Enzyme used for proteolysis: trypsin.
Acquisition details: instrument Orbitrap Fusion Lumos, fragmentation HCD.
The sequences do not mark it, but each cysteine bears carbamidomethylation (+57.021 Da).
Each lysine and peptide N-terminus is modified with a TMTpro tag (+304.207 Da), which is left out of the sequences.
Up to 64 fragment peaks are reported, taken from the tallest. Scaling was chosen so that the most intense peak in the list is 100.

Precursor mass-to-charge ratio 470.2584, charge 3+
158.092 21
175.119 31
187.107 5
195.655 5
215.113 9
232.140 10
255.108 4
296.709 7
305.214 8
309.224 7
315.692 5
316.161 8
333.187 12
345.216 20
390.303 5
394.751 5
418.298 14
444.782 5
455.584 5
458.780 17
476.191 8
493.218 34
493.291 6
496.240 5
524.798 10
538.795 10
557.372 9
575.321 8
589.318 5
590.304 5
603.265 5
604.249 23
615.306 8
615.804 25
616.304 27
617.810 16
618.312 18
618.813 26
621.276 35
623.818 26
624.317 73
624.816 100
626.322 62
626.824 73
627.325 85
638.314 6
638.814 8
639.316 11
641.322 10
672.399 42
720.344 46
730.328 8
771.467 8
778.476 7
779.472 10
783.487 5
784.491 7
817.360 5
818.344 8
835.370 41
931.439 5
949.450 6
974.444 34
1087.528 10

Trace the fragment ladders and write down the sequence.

Precursor neutral mass is 1407.753 Da (m/z 470.2584, charge state 3+).

y series, reading in from the C-terminus, initial value water plus a proton (19.018):
y1 175.119: +156.101 = R
y2 232.140: +57.021 = G
y3 333.187: +101.047 = T
y4 493.218: +160.031 = C(+57.02)
y5 621.276: +128.058 = Q
y6 720.344: +99.068 = V
y7 835.370: +115.026 = D
From the final y ion to the full peptide (MH+): 573.39 = a gap that fits L/I + R, after taking off the terminal +304.21 (order open)

Result: [573.39 Da]DVQCTGR, incomplete where a mass is shown.

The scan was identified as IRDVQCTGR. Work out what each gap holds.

(tmtpro)-IR accounts for the 573.39 gap (calc. 573.392).
Total: 1407.758 Da calculated, 1407.753 Da from the precursor.

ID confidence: almost certain
Fragment annotation: 158.092 (y1-NH3), 175.119 (y1), 215.113 (y2-NH3), 232.140 (y2), 305.214 (cleaved tag), 316.161 (y3-NH3), 333.187 (y3), 345.216 (b3^2+), 390.303 (a1), 394.751 (b4^2+), 418.298 (b1), 458.780 (b5^2+), 476.191 (y4-NH3), 493.218 (y4), 496.240 (y8^2+), 538.795 (b6^2+), 557.372 (b2-NH3), 589.318 (b7^2+), 603.265 (y5-H2O), 604.249 (y5-NH3), 621.276 (y5), 672.399 (b3-NH3), 720.344 (y6), 771.467 (b4-NH3), 817.360 (y7-H2O), 818.344 (y7-NH3), 835.370 (y7), 974.444 (y8-NH3)